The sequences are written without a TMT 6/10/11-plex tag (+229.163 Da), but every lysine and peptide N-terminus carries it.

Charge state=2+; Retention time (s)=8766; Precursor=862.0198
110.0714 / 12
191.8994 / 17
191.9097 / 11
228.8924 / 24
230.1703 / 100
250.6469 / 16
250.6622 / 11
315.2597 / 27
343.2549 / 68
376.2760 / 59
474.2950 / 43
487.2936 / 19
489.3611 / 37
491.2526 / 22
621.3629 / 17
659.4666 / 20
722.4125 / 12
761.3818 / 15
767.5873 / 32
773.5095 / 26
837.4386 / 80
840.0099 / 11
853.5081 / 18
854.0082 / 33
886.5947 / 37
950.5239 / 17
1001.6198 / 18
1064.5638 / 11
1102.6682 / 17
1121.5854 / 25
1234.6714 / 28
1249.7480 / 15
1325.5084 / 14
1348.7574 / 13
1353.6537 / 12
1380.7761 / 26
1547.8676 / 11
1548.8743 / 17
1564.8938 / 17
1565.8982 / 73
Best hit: LMFTDINGIIK
Match confidence: 0.99
Formula: C74[13C]8H137N15[15N]2O20S
Intensity explained: 68%
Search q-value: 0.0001
From protein: Glutamine synthetase (glnA, Q9RDW7)
Protein's organism: Lacticaseibacillus rhamnosus
Neutral mass: 1722.025 Da
Peak assignments:
mz,ion
230.1703,whole tag
315.2597,a1
343.2549,b1
376.2760,y1
474.2950,b2
489.3611,y2
621.3629,b3
659.4666,y4
722.4125,b4
773.5095,y5
837.4386,b5
853.5081,parent-NH3++
854.0082,parent-NH3++ isotope
886.5947,y6
950.5239,b6
1001.6198,y7
1064.5638,b7
1102.6682,y8
1121.5854,b8
1234.6714,b9
1249.7480,y9
1380.7761,y10

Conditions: The biological material was derived from Lacticaseibacillus rhamnosus. The study compares the proteomes of naturally secreted extracellular vesicles (EVs) and artificially generated cell-derived vesicles (CDVs) from a water kefir isolate of Lactobacillus rhamnosus. The vesicle types were also compared in antioxidant and anti-inflammatory cell assays. Six samples were TMT 6-plex labelled and pooled into one LC-MS/MS run. Experimental condition: strain: BS-Pro-8 (KCTC 15876BP); material: bacterial vesicles (extracellular vesicles and cell-derived vesicles, pooled); method: TMT 6-plex, nano-LC C18, Orbitrap Exploris 480; tmt channels: extracellular vesicles and cell-derived vesicles. Protease: trypsin. Tandem mass spectra were obtained by HCD.